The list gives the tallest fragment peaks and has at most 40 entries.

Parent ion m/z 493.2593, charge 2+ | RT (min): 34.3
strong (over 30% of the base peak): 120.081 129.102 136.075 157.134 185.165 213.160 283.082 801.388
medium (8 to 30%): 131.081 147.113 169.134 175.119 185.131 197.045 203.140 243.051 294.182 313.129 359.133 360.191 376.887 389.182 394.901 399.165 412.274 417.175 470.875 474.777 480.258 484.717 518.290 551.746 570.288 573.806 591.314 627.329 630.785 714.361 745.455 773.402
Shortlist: {"AISSFASFR": "99%"}
Mods: none
Calculated monoisotopic mass: 984.5029 Da
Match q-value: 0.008
Peak annotations: 120.081: imm(F); 157.134: a2; 175.119: y1; 185.131: b2; 480.258: y4; 627.329: y5; 714.361: y6; 801.388: y7

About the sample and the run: The peptides come from proteins digested with trypsin. The mass spectrometer used was LTQ Orbitrap Elite, with HCD as the fragmentation method.